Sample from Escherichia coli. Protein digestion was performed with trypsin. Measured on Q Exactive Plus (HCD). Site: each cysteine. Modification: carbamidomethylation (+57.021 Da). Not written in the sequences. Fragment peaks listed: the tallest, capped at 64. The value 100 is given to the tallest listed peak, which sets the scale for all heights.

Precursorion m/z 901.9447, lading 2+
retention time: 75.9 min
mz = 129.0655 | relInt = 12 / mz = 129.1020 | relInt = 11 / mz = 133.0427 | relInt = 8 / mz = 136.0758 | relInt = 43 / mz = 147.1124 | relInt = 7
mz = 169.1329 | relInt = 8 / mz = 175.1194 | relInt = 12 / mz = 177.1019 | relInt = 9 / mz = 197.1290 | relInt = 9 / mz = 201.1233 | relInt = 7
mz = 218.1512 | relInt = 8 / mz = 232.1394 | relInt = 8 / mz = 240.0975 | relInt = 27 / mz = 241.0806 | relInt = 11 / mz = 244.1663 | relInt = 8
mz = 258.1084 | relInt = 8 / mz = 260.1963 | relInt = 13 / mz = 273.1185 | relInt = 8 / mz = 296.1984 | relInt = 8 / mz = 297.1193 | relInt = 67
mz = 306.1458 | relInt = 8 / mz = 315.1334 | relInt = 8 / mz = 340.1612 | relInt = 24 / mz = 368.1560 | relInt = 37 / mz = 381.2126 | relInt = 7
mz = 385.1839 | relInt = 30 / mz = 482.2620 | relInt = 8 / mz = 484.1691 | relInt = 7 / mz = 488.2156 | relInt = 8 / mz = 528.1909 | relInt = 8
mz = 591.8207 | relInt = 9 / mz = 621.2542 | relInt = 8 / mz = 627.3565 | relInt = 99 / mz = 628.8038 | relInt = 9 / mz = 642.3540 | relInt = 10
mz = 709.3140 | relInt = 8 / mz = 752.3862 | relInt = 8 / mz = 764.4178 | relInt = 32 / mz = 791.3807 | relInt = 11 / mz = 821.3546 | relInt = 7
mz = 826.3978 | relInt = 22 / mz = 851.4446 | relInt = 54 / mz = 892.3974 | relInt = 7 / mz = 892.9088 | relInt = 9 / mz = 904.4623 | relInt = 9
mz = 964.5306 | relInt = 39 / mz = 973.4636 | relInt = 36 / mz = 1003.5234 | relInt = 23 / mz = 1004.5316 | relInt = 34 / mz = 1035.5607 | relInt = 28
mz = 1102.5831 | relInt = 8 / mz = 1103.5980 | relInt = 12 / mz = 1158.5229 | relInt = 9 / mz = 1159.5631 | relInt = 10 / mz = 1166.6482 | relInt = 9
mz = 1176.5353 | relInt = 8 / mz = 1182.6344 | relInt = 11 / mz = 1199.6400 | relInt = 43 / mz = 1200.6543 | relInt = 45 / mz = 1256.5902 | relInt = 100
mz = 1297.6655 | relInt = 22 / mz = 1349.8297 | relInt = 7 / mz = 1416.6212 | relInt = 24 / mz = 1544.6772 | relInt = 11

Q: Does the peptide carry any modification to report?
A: No, nothing to report.

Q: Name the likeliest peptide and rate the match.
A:
  GFTAEDFALSHPGGALGR - 0.99

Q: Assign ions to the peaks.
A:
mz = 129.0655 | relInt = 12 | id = unknown / mz = 129.1020 | relInt = 11 | id = unknown / mz = 133.0427 | relInt = 8 | id = unknown / mz = 136.0758 | relInt = 43 | id = unknown / mz = 147.1124 | relInt = 7 | id = unknown
mz = 169.1329 | relInt = 8 | id = unknown / mz = 175.1194 | relInt = 12 | id = y1 / mz = 177.1019 | relInt = 9 | id = a2 / mz = 197.1290 | relInt = 9 | id = unknown / mz = 201.1233 | relInt = 7 | id = unknown
mz = 218.1512 | relInt = 8 | id = unknown / mz = 232.1394 | relInt = 8 | id = y2 / mz = 240.0975 | relInt = 27 | id = unknown / mz = 241.0806 | relInt = 11 | id = unknown / mz = 244.1663 | relInt = 8 | id = unknown
mz = 258.1084 | relInt = 8 | id = unknown / mz = 260.1963 | relInt = 13 | id = unknown / mz = 273.1185 | relInt = 8 | id = unknown / mz = 296.1984 | relInt = 8 | id = unknown / mz = 297.1193 | relInt = 67 | id = unknown
mz = 306.1458 | relInt = 8 | id = b3 / mz = 315.1334 | relInt = 8 | id = unknown / mz = 340.1612 | relInt = 24 | id = unknown / mz = 368.1560 | relInt = 37 | id = unknown / mz = 381.2126 | relInt = 7 | id = unknown
mz = 385.1839 | relInt = 30 | id = unknown / mz = 482.2620 | relInt = 8 | id = unknown / mz = 484.1691 | relInt = 7 | id = unknown / mz = 488.2156 | relInt = 8 | id = b5-18 / mz = 528.1909 | relInt = 8 | id = unknown
mz = 591.8207 | relInt = 9 | id = y12^2 / mz = 621.2542 | relInt = 8 | id = b6 / mz = 627.3565 | relInt = 99 | id = y7 / mz = 628.8038 | relInt = 9 | id = unknown / mz = 642.3540 | relInt = 10 | id = unknown
mz = 709.3140 | relInt = 8 | id = unknown / mz = 752.3862 | relInt = 8 | id = unknown / mz = 764.4178 | relInt = 32 | id = y8 / mz = 791.3807 | relInt = 11 | id = y16-17^2 / mz = 821.3546 | relInt = 7 | id = b8-18
mz = 826.3978 | relInt = 22 | id = unknown / mz = 851.4446 | relInt = 54 | id = y9 / mz = 892.3974 | relInt = 7 | id = unknown / mz = 892.9088 | relInt = 9 | id = unknown / mz = 904.4623 | relInt = 9 | id = unknown
mz = 964.5306 | relInt = 39 | id = y10 / mz = 973.4636 | relInt = 36 | id = unknown / mz = 1003.5234 | relInt = 23 | id = unknown / mz = 1004.5316 | relInt = 34 | id = unknown / mz = 1035.5607 | relInt = 28 | id = y11
mz = 1102.5831 | relInt = 8 | id = unknown / mz = 1103.5980 | relInt = 12 | id = unknown / mz = 1158.5229 | relInt = 9 | id = b11-18 / mz = 1159.5631 | relInt = 10 | id = unknown / mz = 1166.6482 | relInt = 9 | id = unknown
mz = 1176.5353 | relInt = 8 | id = b11 / mz = 1182.6344 | relInt = 11 | id = y12 / mz = 1199.6400 | relInt = 43 | id = unknown / mz = 1200.6543 | relInt = 45 | id = unknown / mz = 1256.5902 | relInt = 100 | id = unknown
mz = 1297.6655 | relInt = 22 | id = y13 / mz = 1349.8297 | relInt = 7 | id = unknown / mz = 1416.6212 | relInt = 24 | id = unknown / mz = 1544.6772 | relInt = 11 | id = unknown

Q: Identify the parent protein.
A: Arabinose 5-phosphate isomerase KdsD (kdsD, Q8X9J0), residues 183 to 200.

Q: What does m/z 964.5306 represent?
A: The annotation at m/z 964.5306 is y10, which stands for the last 10 residues (LSHPGGALGR), charge 1+.